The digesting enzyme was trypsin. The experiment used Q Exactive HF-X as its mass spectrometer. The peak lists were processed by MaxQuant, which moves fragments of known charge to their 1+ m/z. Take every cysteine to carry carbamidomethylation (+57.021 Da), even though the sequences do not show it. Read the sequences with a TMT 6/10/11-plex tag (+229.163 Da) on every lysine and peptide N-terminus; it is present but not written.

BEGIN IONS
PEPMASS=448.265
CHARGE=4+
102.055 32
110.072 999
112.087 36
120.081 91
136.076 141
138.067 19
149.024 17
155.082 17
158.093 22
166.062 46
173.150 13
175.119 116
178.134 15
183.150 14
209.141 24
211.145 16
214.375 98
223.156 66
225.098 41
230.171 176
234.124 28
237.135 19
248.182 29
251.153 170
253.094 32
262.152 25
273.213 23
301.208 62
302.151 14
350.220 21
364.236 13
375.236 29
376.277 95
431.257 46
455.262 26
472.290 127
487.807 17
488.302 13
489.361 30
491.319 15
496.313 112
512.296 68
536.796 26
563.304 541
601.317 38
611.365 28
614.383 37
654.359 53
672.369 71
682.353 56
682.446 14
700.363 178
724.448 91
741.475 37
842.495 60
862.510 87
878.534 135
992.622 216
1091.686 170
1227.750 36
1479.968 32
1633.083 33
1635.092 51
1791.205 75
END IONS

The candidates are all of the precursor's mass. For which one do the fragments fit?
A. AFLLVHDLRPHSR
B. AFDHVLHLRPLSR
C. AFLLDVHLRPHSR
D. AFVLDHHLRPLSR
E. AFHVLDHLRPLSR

Answer: B
Matched b and y ions stand at 3 for A, 13 for B, 3 for C, 7 for D and 7 for E.

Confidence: 99%
Assigned peaks: 110.072 is imm H | 112.087 is imm R-NH3 | 120.081 is imm F | 158.093 is y1-NH3 | 175.119 is y1 | 183.150 is int(PL-CO) | 209.141 is int(HV-CO) | 211.145 is int(PL) | 223.156 is int(LH-CO) | 225.098 is int(DH-CO) | 230.171 is tag ion | 237.135 is int(HV) | 251.153 is int(LH) | 253.094 is int(DH) | 262.152 is y2 | 273.213 is a1 | 301.208 is b1 | 350.220 is int(HVL) | 364.236 is y9+++ | 375.236 is y3 | 431.257 is y7-NH3++ | 455.262 is y4-NH3 | 472.290 is y4 | 496.313 is y8++ | 563.304 is b3 | 611.365 is y5-NH3 | 614.383 is y10++ | 672.369 is a4 | 682.353 is b4-H2O | 700.363 is b4 | 724.448 is y6-NH3 | 741.475 is y6 | 878.534 is y7 | 1227.750 is y10